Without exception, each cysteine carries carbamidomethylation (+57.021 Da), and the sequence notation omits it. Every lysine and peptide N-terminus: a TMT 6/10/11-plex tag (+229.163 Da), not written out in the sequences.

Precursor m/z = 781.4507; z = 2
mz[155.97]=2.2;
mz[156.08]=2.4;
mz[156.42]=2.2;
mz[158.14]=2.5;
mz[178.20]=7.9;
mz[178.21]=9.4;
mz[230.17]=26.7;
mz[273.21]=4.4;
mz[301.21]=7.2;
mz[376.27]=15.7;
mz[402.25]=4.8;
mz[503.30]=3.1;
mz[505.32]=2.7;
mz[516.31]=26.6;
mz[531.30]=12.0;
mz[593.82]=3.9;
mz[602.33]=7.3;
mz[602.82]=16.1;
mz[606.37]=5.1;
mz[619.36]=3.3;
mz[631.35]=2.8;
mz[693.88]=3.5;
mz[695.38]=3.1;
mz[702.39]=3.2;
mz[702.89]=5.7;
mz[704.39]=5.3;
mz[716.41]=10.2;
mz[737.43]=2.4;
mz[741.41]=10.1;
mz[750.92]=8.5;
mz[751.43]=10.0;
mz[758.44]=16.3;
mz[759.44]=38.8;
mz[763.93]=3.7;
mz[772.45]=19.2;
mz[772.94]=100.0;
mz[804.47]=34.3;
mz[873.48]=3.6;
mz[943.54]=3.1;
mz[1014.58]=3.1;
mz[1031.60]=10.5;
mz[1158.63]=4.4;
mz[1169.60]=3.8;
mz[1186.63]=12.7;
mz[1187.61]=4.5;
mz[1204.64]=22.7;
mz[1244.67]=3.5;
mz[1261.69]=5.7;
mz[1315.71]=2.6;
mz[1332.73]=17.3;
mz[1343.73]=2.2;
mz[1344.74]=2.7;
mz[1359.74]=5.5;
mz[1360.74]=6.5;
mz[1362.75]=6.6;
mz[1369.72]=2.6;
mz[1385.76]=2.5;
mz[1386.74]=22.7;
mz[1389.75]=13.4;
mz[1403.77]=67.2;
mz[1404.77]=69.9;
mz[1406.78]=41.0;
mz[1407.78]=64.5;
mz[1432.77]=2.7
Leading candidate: ATEARPTTEK
Confidence: 99%
Competing matches: -
Chemical formula: C61[13C]8H118N16[15N]2O22
Calculated monoisotopic mass: 1560.8877 Da
Mass error: -0.6 ppm
Explained intensity: 41%
Bonds covered: 8 of 9
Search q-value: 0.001
Protein's organism: Mus musculus
Specificity: one end was not made by the enzyme
Identified fragments: {"prec-NH3(2+)": 772.94, "y5": 804.47, "tag ion": 230.17, "y7(2+)": 516.31, "prec-H2O(2+)": 772.45, "b5": 758.44, "y1": 376.27, "b9": 1186.63, "b3": 531.30, "y7": 1031.60, "b5-NH3": 741.41, "b4": 602.33, "b1": 301.21, "y9": 1261.69, "y3": 606.37, "b2": 402.25, "a9": 1158.63, "a1": 273.21, "b9(2+)": 593.82, "b9-NH3": 1169.60, "y9-NH3": 1244.67, "a3": 503.30, "y6-NH3": 943.54, "y7-NH3": 1014.58, "y9(2+)": 631.35, "y2": 505.32}

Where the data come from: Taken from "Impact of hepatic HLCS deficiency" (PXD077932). Sample organism: Mus musculus. Sample details: run type: fraction series; material: liver; genotype: Hlcs floxed; time: 24 h fasted; tmt mix: eGFP-injected control and iCre-injected Hlcs liver knockout; fraction: 18. Protease used: trypsin. Setup: Orbitrap Fusion Lumos, HCD.